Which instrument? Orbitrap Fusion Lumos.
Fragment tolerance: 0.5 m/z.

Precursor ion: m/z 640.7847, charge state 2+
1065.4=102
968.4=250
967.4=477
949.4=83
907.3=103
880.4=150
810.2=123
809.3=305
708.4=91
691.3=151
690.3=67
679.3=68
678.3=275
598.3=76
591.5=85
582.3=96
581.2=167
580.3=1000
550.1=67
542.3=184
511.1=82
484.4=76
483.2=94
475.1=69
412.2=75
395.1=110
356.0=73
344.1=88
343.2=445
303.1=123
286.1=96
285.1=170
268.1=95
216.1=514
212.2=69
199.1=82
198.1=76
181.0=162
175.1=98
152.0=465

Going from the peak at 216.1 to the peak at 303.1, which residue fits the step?
The gap equals 87.0 and corresponds to serine (S), which has a residue mass of 87.0.

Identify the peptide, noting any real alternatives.
  SQSATQPAS(ph)PAR [firm]

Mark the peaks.
175.1: y1; 343.2: y3; 581.2: y5; 678.3: y6; 907.3: y8; 1065.4: y10; 216.1: b2; 303.1: b3; 475.1: b5; 412.2: y4-H3PO4; 483.2: y5-H3PO4; 580.3: y6-H3PO4; 708.4: y7-H3PO4; 809.3: y8-H3PO4; 880.4: y9-H3PO4; 967.4: y10-H3PO4; 198.1: b2-H2O; 199.1: b2-NH3; 285.1: b3-H2O; 356.0: b4-H2O; 679.3: y6 iso1; 810.2: y8-H3PO4 iso1; 968.4: y10-H3PO4 iso1

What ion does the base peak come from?
m/z 580.3: y6-H3PO4, the last 6 residues (PASPAR), charge 1+ after loss of phosphoric acid.

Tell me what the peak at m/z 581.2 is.
You are looking at y5 at m/z 581.2, which corresponds to the last 5 residues (ASPAR), charge 1+.

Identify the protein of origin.
Alpha-ketoglutarate-dependent dioxygenase alkB homolog 3 (Alkbh3, Q8K1E6), residues 20 to 31.

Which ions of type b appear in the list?
b2, b3 and b5.